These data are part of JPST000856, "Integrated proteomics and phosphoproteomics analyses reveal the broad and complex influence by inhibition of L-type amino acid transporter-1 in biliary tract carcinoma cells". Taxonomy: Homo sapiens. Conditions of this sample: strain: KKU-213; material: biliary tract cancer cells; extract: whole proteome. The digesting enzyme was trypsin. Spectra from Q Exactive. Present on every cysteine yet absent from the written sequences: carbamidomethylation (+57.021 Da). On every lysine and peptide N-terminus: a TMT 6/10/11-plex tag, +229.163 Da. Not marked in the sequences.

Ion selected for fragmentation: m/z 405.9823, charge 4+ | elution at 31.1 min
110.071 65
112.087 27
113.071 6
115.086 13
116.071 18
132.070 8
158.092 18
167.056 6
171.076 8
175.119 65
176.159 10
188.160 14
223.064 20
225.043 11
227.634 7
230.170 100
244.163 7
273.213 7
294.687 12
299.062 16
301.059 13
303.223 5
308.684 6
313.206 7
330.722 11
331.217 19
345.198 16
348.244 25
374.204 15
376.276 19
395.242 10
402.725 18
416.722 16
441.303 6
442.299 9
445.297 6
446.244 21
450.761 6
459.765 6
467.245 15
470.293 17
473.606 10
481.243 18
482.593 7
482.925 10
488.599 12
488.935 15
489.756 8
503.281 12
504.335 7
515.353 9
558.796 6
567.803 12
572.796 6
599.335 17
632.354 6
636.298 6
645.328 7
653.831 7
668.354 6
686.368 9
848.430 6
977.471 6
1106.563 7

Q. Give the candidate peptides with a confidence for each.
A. TRESEEQKR [99%]

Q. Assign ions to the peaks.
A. R-NH3 immonium = 112.087, y1-NH3 = 158.092, y1 = 175.119, cleaved tag = 230.170, b2++ = 244.163, a1 = 303.223, b3++ = 308.684, y3++ = 330.722, b1 = 331.217, y4++ = 395.242, b5++ = 416.722, y5-H2O++ = 450.761, y5++ = 459.765, b2-NH3 = 470.293, b6++ = 481.243, y6++ = 503.281, y2-NH3 = 515.353, y7-H2O++ = 558.796, y7++ = 567.803, b3-NH3 = 599.335, b4-NH3 = 686.368